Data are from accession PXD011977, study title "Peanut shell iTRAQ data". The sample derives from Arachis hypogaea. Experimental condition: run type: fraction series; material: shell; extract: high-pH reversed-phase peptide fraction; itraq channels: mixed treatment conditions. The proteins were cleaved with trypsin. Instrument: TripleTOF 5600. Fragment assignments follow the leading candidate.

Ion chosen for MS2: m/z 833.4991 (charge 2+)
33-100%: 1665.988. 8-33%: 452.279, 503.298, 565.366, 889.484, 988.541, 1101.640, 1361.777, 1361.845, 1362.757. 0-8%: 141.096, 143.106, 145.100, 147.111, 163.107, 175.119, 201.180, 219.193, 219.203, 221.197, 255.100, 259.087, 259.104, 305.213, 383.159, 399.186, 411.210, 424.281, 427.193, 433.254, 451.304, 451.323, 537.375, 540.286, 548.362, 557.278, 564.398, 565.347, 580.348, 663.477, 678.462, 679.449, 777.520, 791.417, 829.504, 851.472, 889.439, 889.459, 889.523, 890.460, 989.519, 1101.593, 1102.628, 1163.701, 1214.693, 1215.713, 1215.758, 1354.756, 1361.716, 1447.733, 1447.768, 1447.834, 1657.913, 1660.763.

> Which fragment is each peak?
175.119 = y1 | 503.298 = y4 | 889.484 = y8 | 988.541 = y9 | 1101.640 = y10 | 1214.693 = y11 | 452.279 = b1 | 565.366 = b2 | 678.462 = b3 | 777.520 = b4 | 1163.701 = b8 | 1361.777 = b10-NH3 | 424.281 = a1 | 537.375 = a2 | 1665.988 = precursor | 305.213 = intact tag

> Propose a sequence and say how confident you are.
(itraq8)-FILVGTLDNTLR 99%

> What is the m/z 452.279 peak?
It is b1 at m/z 452.279: the first residue (F), charge 1+.